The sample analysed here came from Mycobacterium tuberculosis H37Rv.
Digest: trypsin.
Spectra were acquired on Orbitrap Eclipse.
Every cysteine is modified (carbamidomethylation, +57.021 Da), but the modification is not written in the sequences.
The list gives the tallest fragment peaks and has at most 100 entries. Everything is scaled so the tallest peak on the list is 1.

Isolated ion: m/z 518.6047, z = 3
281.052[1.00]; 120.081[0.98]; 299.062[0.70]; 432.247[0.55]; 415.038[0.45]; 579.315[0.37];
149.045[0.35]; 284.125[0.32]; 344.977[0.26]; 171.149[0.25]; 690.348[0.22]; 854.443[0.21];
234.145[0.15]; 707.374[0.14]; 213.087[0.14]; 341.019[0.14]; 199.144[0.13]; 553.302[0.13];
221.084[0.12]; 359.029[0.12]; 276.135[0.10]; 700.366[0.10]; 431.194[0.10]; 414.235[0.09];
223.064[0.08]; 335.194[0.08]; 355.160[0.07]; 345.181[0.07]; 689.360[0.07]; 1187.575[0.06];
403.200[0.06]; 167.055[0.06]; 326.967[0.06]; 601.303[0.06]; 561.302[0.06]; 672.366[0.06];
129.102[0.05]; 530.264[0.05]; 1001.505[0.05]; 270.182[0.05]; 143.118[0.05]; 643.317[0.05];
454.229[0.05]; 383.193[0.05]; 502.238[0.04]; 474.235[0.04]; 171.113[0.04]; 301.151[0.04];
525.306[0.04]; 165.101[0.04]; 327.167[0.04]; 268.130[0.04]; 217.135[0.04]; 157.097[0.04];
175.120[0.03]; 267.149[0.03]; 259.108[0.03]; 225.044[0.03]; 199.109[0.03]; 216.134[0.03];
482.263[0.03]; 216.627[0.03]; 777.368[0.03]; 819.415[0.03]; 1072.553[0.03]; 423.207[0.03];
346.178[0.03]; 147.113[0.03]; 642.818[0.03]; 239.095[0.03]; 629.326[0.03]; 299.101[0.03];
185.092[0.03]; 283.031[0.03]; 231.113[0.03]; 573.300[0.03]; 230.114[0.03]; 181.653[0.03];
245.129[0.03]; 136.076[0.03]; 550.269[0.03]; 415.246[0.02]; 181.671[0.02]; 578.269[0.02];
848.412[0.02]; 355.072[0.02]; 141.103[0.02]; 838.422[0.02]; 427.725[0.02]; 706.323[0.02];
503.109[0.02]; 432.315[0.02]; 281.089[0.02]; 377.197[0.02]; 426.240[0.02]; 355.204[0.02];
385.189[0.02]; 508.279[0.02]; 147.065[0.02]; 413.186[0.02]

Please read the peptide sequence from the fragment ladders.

Precursor m/z = 518.6047, charge = 3+, neutral mass = 1552.792 Da.

In the y series, reading runs from the C-terminus and begins at water plus a proton (19.018):
y1 147.113: +128.095 = K
y2 234.145: +87.032 = S
y3 335.194: +101.049 = T
y4 432.247: +97.053 = P
y5 579.315: +147.068 = F
y6 707.374: +128.059 = Q
y7 854.443: +147.069 = F
y8 1001.505: +147.062 = F
y9 1072.553: +71.048 = A
y10 1187.575: +115.022 = D
Beyond the last y ion, up to the whole peptide (MH+): 366.22 = a gap, left open

The b series is read from the N-terminus and starts from a proton (1.007):
b2 199.144: +198.137 = tentatively V + V
b3 270.182: +71.038 = A
b5 482.263: +212.081 = maybe D + P; order not shown
b6 553.302: +71.039 = A
b7 700.366: +147.064 = F

Given the precursor mass, the b ion at 270.182 and the y ion at 1187.575 break bonds that are 97.05 apart: P

So far the sequence reads (198.137 Da)APDAFFQFPTSK, with masses in place of the unread parts.

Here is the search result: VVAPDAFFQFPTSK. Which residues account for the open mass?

198.137 = VV (calculated 198.137)
Its calculated mass is 1552.793 Da, and the precursor gives 1552.792.

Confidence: confident
Fragment matches: immonium F at 120.081 | y1-H2O at 129.102 | y1 at 147.113 | a2 at 171.149 | b2 at 199.144 | y2-H2O at 216.134 | y4^2 at 216.627 | y2 at 234.145 | b3 at 270.182 | internal APD at 284.125 | y3 at 335.194 | internal FPT at 346.178 | internal APDA at 355.160 | internal VAPD at 383.193 | y4-H2O at 414.235 | internal FFQ at 423.207 | y7^2 at 427.725 | internal PDAF at 431.194 | y4 at 432.247 | internal QFPT at 474.235 | b5 at 482.263 | a6 at 525.306 | b6 at 553.302 | y5-H2O at 561.302 | y5 at 579.315 | y11^2 at 642.818 | y11^2 isotope at 643.317 | y6-H2O at 689.360 | y6-NH3 at 690.348 | b7 at 700.366 | internal PDAFFQ at 706.323 | y6 at 707.374 | y7 at 854.443 | y8 at 1001.505 | y9 at 1072.553 | y10 at 1187.575